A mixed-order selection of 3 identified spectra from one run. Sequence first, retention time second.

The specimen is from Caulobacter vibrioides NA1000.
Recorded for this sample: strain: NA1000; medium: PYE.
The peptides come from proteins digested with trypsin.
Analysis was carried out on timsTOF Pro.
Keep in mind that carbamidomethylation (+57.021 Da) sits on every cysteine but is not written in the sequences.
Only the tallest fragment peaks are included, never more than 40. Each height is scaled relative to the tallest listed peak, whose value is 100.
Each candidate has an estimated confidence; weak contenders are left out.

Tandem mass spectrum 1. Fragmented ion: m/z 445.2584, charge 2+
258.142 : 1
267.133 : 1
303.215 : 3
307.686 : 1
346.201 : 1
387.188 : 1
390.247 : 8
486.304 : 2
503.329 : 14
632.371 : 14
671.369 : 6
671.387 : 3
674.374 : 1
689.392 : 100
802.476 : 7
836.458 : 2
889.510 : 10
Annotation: 258.142: b(3) | 303.215: y(2) | 307.686: y(5)-H2O++ | 387.188: b(4) | 390.247: y(3) | 486.304: y(4)-NH3 | 503.329: y(4) | 632.371: y(5) | 671.387: y(6)-H2O | 689.392: y(6) | 802.476: y(7) | 889.510: parent
Call: SLGEISKR
Match confidence: 99%
Eluted at 11.2 min

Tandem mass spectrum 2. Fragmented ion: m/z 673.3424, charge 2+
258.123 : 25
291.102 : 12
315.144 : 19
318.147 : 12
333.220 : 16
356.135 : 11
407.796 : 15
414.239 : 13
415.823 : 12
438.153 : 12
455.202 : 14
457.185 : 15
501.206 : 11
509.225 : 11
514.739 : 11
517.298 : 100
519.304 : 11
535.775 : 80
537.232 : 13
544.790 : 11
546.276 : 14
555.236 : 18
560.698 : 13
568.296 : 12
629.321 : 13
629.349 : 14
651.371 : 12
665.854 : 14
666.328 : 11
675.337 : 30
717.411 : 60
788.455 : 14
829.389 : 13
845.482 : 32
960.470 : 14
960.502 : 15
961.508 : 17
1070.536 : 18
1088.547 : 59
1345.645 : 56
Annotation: 258.123: b(2) | 315.144: WQ internal | 333.220: y(3) | 414.239: y(9)-H2O++ | 501.206: b(4) | 517.298: y(5) | 535.775: y(11)-H2O++ | 544.790: y(11)++ | 629.321: y(12)-NH3++ | 717.411: y(7) | 788.455: y(8) | 829.389: b(8) | 845.482: y(9) | 960.502: y(10) | 961.508: y(10) 13C | 1070.536: y(11)-H2O | 1088.547: y(11)
Call: AWQN(deam)GATVPSSVK
Match confidence: 99%
Eluted at 23.4 min

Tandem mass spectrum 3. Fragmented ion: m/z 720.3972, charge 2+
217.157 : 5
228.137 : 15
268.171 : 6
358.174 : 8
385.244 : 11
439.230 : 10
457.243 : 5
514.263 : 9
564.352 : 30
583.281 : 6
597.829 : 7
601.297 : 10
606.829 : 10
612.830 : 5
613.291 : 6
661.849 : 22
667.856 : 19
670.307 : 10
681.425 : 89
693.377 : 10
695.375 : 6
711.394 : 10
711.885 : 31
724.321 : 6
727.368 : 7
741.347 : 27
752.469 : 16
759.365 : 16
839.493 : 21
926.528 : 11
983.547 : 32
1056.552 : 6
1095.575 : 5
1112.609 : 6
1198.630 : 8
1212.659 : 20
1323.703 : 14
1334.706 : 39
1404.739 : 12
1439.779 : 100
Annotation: 217.157: y(2) | 228.137: b(2) | 358.174: QTQ internal | 385.244: y(4) | 439.230: b(4)-H2O | 457.243: b(4) | 514.263: b(5) | 564.352: PAKPAV internal | 583.281: b(6)-H2O | 597.829: y(13)-H2O++ | 601.297: b(6) | 606.829: y(13)++ | 661.849: b(14)++ | 670.307: b(7)-H2O | 681.425: y(7) | 711.394: parent-H2O++ | 711.885: parent-NH3++ | 741.347: b(8)-H2O | 752.469: y(8) | 759.365: b(8) | 839.493: y(9) | 926.528: y(10) | 983.547: y(11) | 1212.659: y(13) | 1323.703: y(14)-NH3 | 1439.779: parent
Call: VQTQGSSAPAKPAVV
Match confidence: 99%
Eluted at 17.7 min